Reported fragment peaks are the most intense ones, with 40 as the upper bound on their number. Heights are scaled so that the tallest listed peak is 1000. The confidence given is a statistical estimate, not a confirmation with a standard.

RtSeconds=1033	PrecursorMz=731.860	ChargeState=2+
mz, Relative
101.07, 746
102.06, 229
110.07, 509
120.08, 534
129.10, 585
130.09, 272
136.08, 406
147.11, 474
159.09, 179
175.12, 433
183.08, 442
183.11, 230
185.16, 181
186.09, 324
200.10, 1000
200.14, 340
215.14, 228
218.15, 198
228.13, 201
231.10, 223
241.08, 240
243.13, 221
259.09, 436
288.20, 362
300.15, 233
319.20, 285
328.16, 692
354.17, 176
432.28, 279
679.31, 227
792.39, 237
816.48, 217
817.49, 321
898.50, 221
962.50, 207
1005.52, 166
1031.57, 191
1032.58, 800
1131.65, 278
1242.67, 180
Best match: EELEGLIQEQM[Oxidation]K [90%]
PTMs: oxidation on M11
Bonds covered: 5 of 11
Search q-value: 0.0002
Taxon: Homo sapiens
Measured neutral mass: 1461.705 Da
Matched peaks:
101.07,imm(Q)
102.06,a1
129.10,y1-H2O
130.09,y1-NH3
147.11,y1
231.10,a2
241.08,b2-H2O
259.09,b2
354.17,b3-H2O
679.31,y5
792.39,y6
898.50,y8-CH4SO
962.50,y8

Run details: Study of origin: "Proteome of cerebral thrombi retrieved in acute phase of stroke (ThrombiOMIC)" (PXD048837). The sample comes from Homo sapiens. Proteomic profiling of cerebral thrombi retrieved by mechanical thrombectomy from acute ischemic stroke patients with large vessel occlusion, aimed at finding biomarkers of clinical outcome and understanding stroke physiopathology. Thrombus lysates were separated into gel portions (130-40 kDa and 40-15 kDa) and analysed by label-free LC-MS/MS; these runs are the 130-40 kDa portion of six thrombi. Sample details: material: cerebral thrombus; clinical group: acute ischemic stroke with large vessel occlusion; treatment: mechanical thrombectomy; extract: gel portion 130-40 kDa, in-gel tryptic digest. Proteolysis was carried out with trypsin. Data were collected with HCD fragmentation on Q Exactive.